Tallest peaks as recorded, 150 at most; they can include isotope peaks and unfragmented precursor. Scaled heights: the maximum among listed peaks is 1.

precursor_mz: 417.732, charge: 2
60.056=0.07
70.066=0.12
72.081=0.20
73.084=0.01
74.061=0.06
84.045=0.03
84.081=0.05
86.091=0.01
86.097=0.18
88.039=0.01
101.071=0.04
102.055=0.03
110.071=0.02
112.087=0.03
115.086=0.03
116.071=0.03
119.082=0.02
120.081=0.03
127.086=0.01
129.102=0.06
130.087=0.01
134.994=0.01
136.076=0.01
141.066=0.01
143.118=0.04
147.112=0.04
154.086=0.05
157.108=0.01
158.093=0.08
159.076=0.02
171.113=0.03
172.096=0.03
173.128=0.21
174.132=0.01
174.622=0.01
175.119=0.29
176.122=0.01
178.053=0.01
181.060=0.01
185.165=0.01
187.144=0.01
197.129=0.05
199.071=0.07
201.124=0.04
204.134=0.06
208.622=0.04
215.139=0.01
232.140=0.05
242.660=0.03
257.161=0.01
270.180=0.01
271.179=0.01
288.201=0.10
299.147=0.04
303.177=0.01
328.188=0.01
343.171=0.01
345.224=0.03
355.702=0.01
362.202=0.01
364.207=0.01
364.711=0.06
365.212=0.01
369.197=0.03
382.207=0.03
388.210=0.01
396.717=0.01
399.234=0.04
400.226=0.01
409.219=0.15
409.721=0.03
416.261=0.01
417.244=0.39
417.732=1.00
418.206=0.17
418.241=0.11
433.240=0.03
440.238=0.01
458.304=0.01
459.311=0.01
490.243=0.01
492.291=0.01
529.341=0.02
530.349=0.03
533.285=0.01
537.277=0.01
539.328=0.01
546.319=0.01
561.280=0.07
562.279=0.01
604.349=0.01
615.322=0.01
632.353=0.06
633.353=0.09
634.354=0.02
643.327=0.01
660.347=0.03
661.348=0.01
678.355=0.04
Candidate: RGEFAVR
Probability: 98%
Mods: none | Molecular formula: C36H59N13O10 | Intensity explained: 43% | Bond coverage: 5 of 6 | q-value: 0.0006 | Protein match: Transcription-repair-coupling factor (mfd, A0A9R0P5Z1) | Residues: 171-177 | Residues the ladder does not order: G2-E3
Marked peaks:
72.081 → imm. V
73.084 → imm. V isotope
84.045 → imm. E-H2O
102.055 → imm. E
112.087 → imm. R-NH3
120.081 → imm. F
157.108 → y1-H2O+
158.093 → y1-NH3+
175.119 → y1+
176.122 → y1+ isotope
257.161 → y2-NH3+
343.171 → b3+
345.224 → y3+
409.219 → precursor-NH3++
409.721 → precursor-NH3++ isotope
417.732 → precursor++
490.243 → b4+
492.291 → y4+
533.285 → a5+
561.280 → b5+
562.279 → b5+ isotope
632.353 → a6+
643.327 → b6-NH3+
660.347 → b6+
661.348 → b6+ isotope
678.355 → y6+

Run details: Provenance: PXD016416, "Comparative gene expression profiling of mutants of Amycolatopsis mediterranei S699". Sample origin: Amycolatopsis mediterranei S699. Experimental condition: material: cells. The proteins underwent trypsin digestion. MS/MS acquired on Q Exactive.